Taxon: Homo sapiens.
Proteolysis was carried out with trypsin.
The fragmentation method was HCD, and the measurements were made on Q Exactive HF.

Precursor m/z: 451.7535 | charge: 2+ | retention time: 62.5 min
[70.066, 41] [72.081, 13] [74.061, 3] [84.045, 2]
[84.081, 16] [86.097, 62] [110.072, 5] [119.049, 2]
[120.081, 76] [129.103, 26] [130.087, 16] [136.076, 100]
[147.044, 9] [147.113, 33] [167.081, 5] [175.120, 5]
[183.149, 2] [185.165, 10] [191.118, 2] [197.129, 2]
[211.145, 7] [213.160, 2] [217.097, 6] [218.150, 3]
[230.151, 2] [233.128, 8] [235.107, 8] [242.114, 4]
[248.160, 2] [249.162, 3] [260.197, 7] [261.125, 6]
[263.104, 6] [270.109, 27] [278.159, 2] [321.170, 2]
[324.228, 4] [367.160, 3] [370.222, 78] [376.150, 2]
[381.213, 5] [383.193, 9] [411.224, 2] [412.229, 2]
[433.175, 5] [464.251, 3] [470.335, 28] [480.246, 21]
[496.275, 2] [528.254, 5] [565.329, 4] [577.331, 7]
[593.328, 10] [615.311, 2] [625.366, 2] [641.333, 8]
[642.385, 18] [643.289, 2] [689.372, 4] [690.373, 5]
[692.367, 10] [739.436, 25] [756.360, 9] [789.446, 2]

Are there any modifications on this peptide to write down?
Yes. What should be reported: carbamidomethylation on D3.

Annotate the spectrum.
y1+ at 147.11, y2+ at 260.20, y4+ at 470.34, y5+ at 642.39, y6+ at 739.44, y6++ at 370.22, b2+ at 261.13, b3+ at 433.18, y1-H2O+ at 129.10, y1-NH3+ at 130.09, a2+ at 233.13, internal PL-CO at 183.15, internal PL at 211.15, internal PD(cam)-CO at 242.11, internal PD(cam) at 270.11, internal PLI at 324.23, internal PD(cam)P at 367.16, internal D(cam)PL at 383.19, internal PD(cam)PL at 480.25, internal D(cam)PLI at 496.28, internal PD(cam)PLI at 593.33, imm(P) at 70.07, imm(K-NH3) at 84.08, imm(L/I) at 86.10, imm(Y) at 136.08

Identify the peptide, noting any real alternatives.
YPD(cam)PLIK
Probability correct: 0.90

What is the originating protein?
Small ribosomal subunit protein eS4, X isoform (RPS4X, P62701), residues 149 to 155 (other genes whose proteins hold it: 1).